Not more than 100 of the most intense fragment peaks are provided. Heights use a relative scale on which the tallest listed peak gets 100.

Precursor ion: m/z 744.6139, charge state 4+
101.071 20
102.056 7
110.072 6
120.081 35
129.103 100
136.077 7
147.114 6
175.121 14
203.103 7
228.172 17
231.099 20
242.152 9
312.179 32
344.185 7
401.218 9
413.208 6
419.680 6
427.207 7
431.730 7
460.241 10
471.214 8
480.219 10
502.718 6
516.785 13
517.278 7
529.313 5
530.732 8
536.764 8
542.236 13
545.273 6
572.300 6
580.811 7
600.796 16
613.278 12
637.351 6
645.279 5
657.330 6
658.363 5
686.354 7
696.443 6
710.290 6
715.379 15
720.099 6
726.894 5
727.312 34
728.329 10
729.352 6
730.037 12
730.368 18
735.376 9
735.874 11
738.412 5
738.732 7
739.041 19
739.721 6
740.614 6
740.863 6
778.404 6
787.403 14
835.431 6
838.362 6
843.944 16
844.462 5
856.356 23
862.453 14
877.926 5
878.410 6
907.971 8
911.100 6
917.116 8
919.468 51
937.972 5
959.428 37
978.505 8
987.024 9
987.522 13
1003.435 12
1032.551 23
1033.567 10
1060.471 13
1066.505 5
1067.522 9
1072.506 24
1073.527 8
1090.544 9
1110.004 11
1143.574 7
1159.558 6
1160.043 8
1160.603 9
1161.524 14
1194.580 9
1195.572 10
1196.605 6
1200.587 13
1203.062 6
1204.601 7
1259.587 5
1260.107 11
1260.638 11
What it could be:
1) VKTELSVSYVDHNTLQTGFENADDHR [confident, 99%]
Elemental formula: C127H195N37O46
Theoretical neutral mass: 2974.4057 Da
Precursor mass error: +7.0 ppm
Neutral mass: 2974.426 Da
Peak annotations:
101.071: immonium Q
102.056: immonium E
110.072: immonium H
120.081: immonium F
136.077: immonium Y
175.121: y1
228.172: b2
312.179: y2
344.185: internal TEL
419.680: y7-H2O++
427.207: y3
530.732: y9++
542.236: y4
613.278: y5
645.279: y11++
710.290: y6-NH3
727.312: y6
778.404: b14-H2O++
787.403: b14++
835.431: b15-NH3++
838.362: y7-H2O
843.944: b15++
844.462: b8
856.356: y7
907.971: b16++
978.505: b18-NH3++
987.024: b18++
987.522: b18++ isotope
1003.435: y8
1060.471: y9
1110.004: y19++
1203.062: y21++
1204.601: b11-NH3
1259.587: y22++

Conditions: The analysed material came from Desulfofundulus sp. TPOSR. The sample: strain: TPOSR (DSM 110707); genome: GCF_011393055.1; material: cells; treatment: lactate (20 mM) as electron donor; time: mid-exponential phase. Enzymatic digestion was performed using trypsin. Tandem mass spectra were obtained on Orbitrap Exploris 480 by means of HCD fragmentation.